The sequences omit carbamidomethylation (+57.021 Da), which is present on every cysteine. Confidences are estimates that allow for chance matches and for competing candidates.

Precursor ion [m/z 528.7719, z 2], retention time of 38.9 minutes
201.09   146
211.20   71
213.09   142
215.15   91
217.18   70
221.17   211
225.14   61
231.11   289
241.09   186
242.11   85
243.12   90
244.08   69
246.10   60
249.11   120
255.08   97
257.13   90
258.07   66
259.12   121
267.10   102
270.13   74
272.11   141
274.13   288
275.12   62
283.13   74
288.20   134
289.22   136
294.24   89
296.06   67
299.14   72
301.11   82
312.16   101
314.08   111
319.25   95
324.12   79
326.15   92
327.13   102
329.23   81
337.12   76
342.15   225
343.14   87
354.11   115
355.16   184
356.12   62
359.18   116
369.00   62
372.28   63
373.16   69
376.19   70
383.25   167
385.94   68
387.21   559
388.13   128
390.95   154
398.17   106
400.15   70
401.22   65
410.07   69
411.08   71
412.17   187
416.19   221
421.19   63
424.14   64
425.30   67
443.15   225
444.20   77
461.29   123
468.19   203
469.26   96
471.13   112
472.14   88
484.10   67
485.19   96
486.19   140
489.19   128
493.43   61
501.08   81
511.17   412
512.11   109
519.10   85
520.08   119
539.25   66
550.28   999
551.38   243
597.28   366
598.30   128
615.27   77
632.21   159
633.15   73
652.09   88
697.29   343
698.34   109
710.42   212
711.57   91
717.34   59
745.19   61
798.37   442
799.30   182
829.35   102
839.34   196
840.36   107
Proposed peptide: EETFYLVR (99%)
PTMs: none | Share of listed intensity explained: 32% | Observed mass: 1055.529 Da
Peaks accounted for: 231.11 (a2), 241.09 (b2-H2O), 257.13 (y2-NH3), 259.12 (b2), 274.13 (y2), 342.15 (b3-H2O), 387.21 (y3), 388.13 (y3 isotope), 489.19 (b4-H2O), 550.28 (y4), 551.38 (y4 isotope), 697.29 (y5), 698.34 (y5 isotope), 798.37 (y6), 799.30 (y6 isotope)

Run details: The biological material was derived from Bacillus subtilis subsp. subtilis NCIB 3610 = ATCC 6051 = DSM 10. Conditions of this sample: strain: NCIB 3610; material: pellicle biofilm cells; time: 32 h. Proteins were subjected to digestion with trypsin. Ion dissociation was performed by HCD. The fragment scans are low resolution (about ±0.5 m/z).